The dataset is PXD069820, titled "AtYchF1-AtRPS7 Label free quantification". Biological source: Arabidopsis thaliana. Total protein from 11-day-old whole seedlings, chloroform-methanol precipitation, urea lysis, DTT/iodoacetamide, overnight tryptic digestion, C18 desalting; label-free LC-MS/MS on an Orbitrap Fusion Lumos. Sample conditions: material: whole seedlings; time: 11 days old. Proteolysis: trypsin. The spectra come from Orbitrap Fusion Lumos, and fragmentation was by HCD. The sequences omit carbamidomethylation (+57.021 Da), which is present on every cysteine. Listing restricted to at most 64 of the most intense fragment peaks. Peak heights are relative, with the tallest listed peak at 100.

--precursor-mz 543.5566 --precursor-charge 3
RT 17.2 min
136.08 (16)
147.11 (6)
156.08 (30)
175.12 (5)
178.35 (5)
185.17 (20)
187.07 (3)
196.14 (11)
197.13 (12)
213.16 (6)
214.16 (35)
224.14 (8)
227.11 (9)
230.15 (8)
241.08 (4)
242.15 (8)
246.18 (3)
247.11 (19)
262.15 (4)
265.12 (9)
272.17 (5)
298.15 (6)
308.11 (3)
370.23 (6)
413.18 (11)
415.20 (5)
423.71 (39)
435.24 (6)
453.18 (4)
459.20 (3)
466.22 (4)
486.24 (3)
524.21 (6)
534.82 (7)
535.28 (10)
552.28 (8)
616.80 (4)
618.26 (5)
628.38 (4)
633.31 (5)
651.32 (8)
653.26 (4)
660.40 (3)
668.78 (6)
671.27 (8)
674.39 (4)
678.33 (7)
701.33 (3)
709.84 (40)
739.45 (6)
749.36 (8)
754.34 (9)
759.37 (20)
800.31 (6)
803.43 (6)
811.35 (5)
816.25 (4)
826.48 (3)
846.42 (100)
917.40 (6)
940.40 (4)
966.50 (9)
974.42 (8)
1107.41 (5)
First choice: EYTKFCEEEDAAH
Probability: 99%
Modified residues: only the fixed ones
Theoretical neutral mass: 1627.6461 Da
Precursor error: +1.2 ppm
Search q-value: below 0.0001
Stretches of unproven order: E1-Y2, F5-C6
Marked peaks: y1 (156.08) | y2 (227.11) | y3 (298.15) | y4 (413.18) | y6 (671.27) | y7 (800.31) | y9 (1107.41) | y10^2+ (618.26) | y11^2+ (668.78) | y5-H2O (524.21) | y6-H2O (653.26) | b5-H2O (651.32) | b6-H2O (811.35) | b7-H2O (940.40) | a2 (265.12) | imm(Y) (136.08)